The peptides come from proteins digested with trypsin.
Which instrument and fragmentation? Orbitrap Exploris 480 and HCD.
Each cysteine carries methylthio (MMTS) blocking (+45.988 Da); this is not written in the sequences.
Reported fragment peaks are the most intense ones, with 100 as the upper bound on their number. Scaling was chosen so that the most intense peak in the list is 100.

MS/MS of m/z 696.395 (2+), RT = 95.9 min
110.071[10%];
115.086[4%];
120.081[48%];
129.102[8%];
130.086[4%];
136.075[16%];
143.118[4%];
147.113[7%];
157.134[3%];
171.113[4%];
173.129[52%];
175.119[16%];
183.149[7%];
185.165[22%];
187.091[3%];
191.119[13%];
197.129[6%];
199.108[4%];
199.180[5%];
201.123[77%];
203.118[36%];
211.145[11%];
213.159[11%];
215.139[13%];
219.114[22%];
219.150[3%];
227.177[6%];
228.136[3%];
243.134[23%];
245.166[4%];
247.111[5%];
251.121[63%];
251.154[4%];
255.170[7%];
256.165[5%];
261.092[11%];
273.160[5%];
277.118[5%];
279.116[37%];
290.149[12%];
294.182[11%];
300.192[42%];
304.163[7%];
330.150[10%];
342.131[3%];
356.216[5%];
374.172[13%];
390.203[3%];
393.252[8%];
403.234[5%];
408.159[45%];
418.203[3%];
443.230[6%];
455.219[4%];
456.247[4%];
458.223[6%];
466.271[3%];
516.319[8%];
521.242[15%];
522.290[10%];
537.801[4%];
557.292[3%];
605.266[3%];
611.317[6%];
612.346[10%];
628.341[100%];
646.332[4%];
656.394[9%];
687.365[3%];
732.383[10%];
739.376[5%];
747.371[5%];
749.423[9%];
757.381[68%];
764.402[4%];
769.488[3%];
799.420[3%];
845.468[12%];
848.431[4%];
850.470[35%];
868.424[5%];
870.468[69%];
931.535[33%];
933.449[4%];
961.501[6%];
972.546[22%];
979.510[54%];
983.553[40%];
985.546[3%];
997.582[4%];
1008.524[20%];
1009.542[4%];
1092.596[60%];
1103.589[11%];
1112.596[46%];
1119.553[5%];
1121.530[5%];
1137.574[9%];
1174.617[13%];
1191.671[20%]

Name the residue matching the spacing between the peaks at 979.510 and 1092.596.
The gap amounts to 113.086; the matching residue is leucine or isoleucine (L/I) at residue mass 113.084.

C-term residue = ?
The residue is lysine (K).

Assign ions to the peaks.
147.113 y1 +K, 294.182 y2 +F, 393.252 y3 +V, 522.290 y4 +E, 749.423 y6 +NL, 850.470 y7 +T, 979.510 y8 +E, 1092.596 y9 +L, 1191.671 y10 +V, 201.123 b2 +SL, 300.192 b3 +V, 129.102 y1-H2O, 130.086 y1-NH3, 961.501 y8-H2O, 537.801 y9-H2O++, 173.129 a2, 456.247 internal NLEV, 458.223 internal LETN, 120.081 F immonium

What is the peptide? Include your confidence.
SLVLETNLEVFK - high, 99%

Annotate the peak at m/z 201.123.
The peak at m/z 201.123 comes from b2, that is, the first 2 residues (SL), charge 1+.

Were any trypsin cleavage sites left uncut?
Missed cleavages: none.